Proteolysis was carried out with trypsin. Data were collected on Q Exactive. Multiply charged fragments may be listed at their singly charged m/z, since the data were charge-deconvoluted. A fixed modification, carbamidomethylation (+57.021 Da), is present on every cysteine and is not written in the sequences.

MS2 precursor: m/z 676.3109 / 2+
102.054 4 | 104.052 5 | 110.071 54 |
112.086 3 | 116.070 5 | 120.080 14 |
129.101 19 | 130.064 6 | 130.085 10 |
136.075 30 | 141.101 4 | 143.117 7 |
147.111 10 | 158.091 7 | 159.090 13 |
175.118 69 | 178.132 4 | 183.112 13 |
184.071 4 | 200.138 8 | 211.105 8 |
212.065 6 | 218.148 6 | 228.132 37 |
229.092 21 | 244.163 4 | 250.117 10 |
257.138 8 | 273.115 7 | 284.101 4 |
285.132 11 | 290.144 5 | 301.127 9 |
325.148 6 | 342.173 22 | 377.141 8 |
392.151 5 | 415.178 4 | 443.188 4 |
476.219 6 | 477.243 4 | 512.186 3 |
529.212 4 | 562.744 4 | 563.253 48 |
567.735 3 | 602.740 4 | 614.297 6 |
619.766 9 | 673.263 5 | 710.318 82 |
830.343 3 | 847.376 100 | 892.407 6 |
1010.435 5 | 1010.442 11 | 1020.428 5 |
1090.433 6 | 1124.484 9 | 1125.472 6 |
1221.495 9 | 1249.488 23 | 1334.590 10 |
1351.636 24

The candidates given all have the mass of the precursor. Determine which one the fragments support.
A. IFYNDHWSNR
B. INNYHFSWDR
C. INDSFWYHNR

B fits best.

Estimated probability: 99%
Peak assignments: y(1) 175.118 | y(2) 290.144 | y(3) 476.219 | y(4) 563.253 | y(5) 710.318 | y(6) 847.376 | y(7) 1010.442 | y(8) 1124.484 | y(8)^2 562.744 | y(9)^2 619.766 | b(2) 228.132 | b(3) 342.173 | y(1)-17 158.091 | y(2)-17 273.115 | y(6)-17 830.343 | y(9)-17 1221.495 | b(2)-17 211.105 | b(3)-17 325.148 | a(2) 200.138 | internal NN 229.092 | internal HF-28 257.138 | internal HF 285.132 | internal YH 301.127 | internal NNY 392.151 | internal NNYH 529.212 | imm. H 110.071 | imm. R-17 112.086 | imm. F 120.080 | imm. Y 136.075 | imm. W 159.090